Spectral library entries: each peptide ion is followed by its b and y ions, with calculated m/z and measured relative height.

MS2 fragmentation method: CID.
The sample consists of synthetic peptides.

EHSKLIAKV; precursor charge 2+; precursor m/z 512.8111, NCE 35
246.1812	15 = y2+,
267.1088	23 = b2+,
317.2183	23 = y3+,
336.2444	15 = y6++,
430.3024	15 = y4+,
448.2898	54 = y8++,
454.2716	100 = b8++,
543.3865	15 = y5+,
671.4814	15 = y6+,
708.4039	15 = b6+,
758.5134	54 = y7+,
779.4410	15 = b7+

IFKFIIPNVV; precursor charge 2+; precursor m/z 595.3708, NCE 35
261.1598	3 = b2+,
389.2547	3 = b3+,
428.2504	81 = y4+,
430.2756	2 = b7++,
487.2971	3 = b8++,
536.3231	5 = b4+,
536.8313	58 = b9++,
538.8288	2 = y9++,
541.3344	33 = y5+,
649.4072	35 = b5+,
762.4913	100 = b6+,
801.4869	6 = y7+,
859.5440	1 = b7+,
929.5818	9 = y8+,
973.5870	3 = b8+,
1072.6554	1 = b9+

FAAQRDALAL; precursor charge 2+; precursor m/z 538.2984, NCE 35
203.1390	15 = y2+,
219.1128	4 = b2+,
290.1499	2 = b3+,
316.2231	3 = y3+,
380.6905	2 = b7++,
387.2602	2 = y4+,
418.2085	2 = b4+,
429.2456	10 = y8++,
437.2325	30 = b8++,
464.7642	11 = y9++,
472.7511	100 = b9++,
502.2871	6 = y5+,
574.3096	6 = b5+,
658.3882	5 = y6+,
689.3365	2 = b6+,
760.3737	10 = b7+,
786.4468	6 = y7+,
857.4839	13 = y8+,
873.4577	52 = b8+,
928.5211	1 = y9+,
944.4948	14 = b9+

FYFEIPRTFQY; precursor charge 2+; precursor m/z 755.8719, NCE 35
310.1397	2 = y2+,
311.1390	7 = b2+,
458.2074	4 = b3+,
587.2500	18 = b4+,
600.8060	5 = y9++,
601.3057	3 = b9++,
665.3350	25 = b10++,
682.3377	6 = y10++,
700.3341	30 = b5+,
714.3569	3 = y5+,
797.3868	1 = b6+,
811.4097	100 = y6+,
924.4938	13 = y7+,
953.4880	2 = b7+,
1053.5364	9 = y8+,
1054.5356	5 = b8+,
1200.6047	13 = y9+,
1201.6040	11 = b9+

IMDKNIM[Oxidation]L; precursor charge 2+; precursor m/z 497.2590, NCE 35
244.6305	1 = b4++,
245.1318	23 = b2+,
279.1373	11 = y2+,
358.1940	2 = b6++,
360.1588	5 = b3+,
375.1967	3 = y6++,
392.2214	2 = y3+,
431.7117	82 = b7++,
440.7170	6 = y7++,
488.2537	24 = b4+,
602.2966	2 = b5+,
634.3593	5 = y5+,
715.3807	18 = b6+,
749.3862	100 = y6+,
862.4161	11 = b7+,
880.4267	14 = y7+

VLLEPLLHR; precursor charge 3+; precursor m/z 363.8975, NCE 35
213.1598	12 = b2+,
318.2030	16 = y5++,
382.7243	2 = y6++,
425.2619	1 = y3+,
439.2664	100 = y7++,
495.8084	9 = y8++,
635.3987	6 = y5+